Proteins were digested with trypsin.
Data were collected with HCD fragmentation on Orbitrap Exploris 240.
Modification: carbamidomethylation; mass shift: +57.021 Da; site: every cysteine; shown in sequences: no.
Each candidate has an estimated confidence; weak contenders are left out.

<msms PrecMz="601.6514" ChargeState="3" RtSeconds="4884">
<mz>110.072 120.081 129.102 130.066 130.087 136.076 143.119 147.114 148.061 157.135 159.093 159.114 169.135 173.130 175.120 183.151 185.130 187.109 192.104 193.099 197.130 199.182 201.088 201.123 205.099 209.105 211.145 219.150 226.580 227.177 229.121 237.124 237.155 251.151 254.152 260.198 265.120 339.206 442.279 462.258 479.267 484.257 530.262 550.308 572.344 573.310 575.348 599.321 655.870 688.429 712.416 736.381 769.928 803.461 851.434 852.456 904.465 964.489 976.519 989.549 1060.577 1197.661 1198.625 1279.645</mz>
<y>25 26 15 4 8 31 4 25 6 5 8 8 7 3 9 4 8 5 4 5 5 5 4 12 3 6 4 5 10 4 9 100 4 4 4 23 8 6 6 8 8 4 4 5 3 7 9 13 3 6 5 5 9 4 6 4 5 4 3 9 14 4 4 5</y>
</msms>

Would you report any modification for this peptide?
No, there is none to report.

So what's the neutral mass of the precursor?
The value is 1801.932 Da, the product of (m/z − 1.00728) and 3.

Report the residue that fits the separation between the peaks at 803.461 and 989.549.
Between the peaks lies a gap of 186.088, matching tryptophan (W), for which the residue mass is 186.079.

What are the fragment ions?
147.114 = y1 +K, 260.198 = y2 +I, 462.258 = y4 +SD, 575.348 = y5 +I, 688.429 = y6 +I, 803.461 = y7 +D, 989.549 = y8 +W, 1060.577 = y9 +A, 599.321 = y10²⁺ +H, 655.870 = y11²⁺ +L, 712.416 = y12²⁺ +L, 769.928 = y13²⁺ +D, 851.434 = y14²⁺ +Y, 265.120 = b2 +TY, 129.102 = y1-H2O, 130.087 = y1-NH3, 237.124 = a2, 173.130 = int IS-CO, 199.182 = int LL-CO, 201.123 = int IS, 209.105 = int HA, 227.177 = int LL, 229.121 = int DL, 251.151 = int LH, 479.267 = int DLLH, 110.072 = Imm-H, 136.076 = Imm-Y, 159.093 = Imm-W

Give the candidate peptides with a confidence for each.
- TYDLLHAWDIISDIK, probability 99%